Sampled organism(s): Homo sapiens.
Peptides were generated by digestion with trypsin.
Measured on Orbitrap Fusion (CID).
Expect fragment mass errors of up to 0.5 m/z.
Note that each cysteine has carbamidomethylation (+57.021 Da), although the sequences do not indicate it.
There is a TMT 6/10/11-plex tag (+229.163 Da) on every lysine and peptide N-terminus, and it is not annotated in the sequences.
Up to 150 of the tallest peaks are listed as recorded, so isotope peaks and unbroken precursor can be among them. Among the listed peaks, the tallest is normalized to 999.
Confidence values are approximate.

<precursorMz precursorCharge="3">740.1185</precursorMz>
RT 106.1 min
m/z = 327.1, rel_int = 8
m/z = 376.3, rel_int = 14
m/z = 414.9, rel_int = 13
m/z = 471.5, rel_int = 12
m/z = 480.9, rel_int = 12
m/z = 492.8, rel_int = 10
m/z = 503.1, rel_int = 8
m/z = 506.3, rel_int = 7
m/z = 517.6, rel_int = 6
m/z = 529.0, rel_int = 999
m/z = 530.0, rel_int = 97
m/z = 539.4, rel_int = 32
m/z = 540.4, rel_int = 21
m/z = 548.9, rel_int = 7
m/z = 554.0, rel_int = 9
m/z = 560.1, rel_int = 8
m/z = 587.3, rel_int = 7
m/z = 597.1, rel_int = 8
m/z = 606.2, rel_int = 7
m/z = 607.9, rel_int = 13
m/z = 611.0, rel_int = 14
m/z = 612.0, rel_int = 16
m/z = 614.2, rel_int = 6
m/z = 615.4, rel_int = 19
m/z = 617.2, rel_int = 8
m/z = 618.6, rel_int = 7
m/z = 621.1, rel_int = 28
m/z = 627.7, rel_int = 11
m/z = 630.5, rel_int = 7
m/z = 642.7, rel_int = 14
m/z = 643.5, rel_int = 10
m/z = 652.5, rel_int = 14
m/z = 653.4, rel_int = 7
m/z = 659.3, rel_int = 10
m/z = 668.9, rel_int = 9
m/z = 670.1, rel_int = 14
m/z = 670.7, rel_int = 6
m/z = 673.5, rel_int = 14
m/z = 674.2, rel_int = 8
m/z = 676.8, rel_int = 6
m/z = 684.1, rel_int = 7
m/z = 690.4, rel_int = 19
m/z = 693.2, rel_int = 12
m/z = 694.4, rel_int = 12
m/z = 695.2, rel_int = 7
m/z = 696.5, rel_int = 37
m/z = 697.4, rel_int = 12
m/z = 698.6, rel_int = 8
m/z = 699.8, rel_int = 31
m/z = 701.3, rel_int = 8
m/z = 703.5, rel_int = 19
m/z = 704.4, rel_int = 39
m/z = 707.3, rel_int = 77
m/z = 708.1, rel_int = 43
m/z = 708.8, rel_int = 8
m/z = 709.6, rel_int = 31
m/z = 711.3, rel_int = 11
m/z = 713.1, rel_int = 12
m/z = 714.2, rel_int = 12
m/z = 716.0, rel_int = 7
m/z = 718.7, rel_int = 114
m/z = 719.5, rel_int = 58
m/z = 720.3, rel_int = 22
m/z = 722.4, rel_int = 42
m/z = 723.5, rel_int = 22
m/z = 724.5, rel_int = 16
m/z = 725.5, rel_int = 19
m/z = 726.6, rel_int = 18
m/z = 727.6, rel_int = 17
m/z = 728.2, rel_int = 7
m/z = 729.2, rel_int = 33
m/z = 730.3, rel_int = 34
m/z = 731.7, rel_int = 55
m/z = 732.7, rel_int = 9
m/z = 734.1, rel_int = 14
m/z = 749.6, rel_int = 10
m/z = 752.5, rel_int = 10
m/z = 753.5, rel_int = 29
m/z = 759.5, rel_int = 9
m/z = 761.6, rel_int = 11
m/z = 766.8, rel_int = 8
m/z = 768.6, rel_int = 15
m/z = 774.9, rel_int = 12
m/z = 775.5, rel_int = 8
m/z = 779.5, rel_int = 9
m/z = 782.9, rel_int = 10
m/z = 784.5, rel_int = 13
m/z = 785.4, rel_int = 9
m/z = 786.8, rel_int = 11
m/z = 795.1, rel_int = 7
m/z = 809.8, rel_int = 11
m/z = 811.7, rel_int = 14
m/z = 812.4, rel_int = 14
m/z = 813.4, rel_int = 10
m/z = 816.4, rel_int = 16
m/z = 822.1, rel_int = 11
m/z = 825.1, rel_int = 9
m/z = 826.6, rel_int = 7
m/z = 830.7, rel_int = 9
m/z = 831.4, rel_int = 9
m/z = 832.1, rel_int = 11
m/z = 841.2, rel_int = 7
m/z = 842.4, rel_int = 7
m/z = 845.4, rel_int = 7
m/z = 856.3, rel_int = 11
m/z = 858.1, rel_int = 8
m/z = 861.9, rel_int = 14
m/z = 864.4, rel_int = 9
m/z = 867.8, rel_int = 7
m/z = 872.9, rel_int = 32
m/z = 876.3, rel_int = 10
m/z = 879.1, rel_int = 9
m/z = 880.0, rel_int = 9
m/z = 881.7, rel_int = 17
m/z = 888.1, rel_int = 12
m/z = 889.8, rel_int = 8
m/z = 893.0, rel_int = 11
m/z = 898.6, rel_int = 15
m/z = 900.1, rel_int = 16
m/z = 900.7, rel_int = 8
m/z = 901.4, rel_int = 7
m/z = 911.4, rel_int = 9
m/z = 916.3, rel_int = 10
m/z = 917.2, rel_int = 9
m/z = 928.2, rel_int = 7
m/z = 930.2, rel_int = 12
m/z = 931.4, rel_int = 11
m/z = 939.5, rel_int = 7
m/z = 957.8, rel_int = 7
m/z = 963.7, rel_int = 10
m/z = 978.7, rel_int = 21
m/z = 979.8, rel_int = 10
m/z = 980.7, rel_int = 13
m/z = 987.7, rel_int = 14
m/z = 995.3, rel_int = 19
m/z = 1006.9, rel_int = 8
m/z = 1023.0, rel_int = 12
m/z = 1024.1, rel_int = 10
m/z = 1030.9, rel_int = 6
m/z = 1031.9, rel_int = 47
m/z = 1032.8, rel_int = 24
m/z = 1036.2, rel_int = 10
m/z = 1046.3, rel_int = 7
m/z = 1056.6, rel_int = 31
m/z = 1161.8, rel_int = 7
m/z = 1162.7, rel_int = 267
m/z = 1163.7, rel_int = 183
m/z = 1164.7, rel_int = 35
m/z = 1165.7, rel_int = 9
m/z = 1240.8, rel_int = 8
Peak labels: 539.4 (y2 +YK), 753.5 (y4 +TI), 978.7 (y6 +PQ), 1162.7 (y8 +PS), 1056.6 (b5), 529.0 (b5^2), 979.8 (y6 iso1), 1163.7 (y8 iso1)
Best hit: QIKLDPSPQTIYK, high, 99%
Mods: only the fixed ones
Molecular formula: C94[13C]12H175N20[15N]3O27
Calculated mass: 2217.3341 Da
Precursor mass error: -0.2 ppm
Share of listed intensity explained: 42%
Bond coverage: 4 of 12
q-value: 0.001
Protein match: Eukaryotic translation initiation factor 4 gamma 2 (EIF4G2, P78344)
Measured neutral mass: 2217.334 Da
Residues the ladder does not order: Q1-D5, P6-S7, P8-Q9, T10-I11, Y12-K13